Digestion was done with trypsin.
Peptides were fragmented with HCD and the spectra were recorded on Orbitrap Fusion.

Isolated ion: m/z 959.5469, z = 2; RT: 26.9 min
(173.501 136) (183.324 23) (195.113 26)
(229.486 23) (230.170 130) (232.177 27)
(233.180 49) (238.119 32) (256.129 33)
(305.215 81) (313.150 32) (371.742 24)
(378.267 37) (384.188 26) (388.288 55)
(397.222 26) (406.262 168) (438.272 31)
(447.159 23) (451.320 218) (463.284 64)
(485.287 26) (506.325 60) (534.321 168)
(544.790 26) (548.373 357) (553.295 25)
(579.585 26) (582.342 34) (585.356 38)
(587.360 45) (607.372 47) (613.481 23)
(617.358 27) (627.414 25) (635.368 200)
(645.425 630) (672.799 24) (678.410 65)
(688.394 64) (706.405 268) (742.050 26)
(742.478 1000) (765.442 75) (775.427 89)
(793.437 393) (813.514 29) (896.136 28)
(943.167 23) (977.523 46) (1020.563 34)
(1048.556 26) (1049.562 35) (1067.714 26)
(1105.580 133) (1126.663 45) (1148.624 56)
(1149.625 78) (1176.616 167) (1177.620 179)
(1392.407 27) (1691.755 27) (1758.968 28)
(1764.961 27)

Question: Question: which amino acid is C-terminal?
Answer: K, lysine.

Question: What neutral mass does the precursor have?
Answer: Using (m/z − 1.00728) × 2, the mass is 1917.079 Da.

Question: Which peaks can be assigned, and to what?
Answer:
mz,ion
451.32,y1
548.37,y2
645.43,y3
742.48,y4
813.51,y5
406.26,b1
463.28,b2
534.32,b3
635.37,b4
706.41,b5
793.44,b6
977.52,b8
1048.56,b9
1105.58,b10
1176.62,b11
627.41,y3-18
617.36,b4-18
688.39,b5-18
775.43,b6-18
378.27,a1
506.33,a3
607.37,a4
678.41,a5
765.44,a6
1020.56,a9
1148.62,a11
195.11,int PP
238.12,int ASP-18
256.13,int ASP
313.15,int PSAG
384.19,int PSAGA
305.22,intact tag
1149.63,a11+i
1177.62,b11+i

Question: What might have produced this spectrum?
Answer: (tmtpro)-TGATASPSAGAPPPK(tmtpro)
Assignment confidence: 99%

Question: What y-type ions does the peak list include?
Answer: y1, y2, y3, y4 and y5.

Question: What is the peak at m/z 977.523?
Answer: The peak at m/z 977.523 is assigned to b8, which represents the first 8 residues (TGATASPS), charge 1+.

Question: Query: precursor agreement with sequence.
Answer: Expected m/z 959.5481; deviation -1.3 ppm.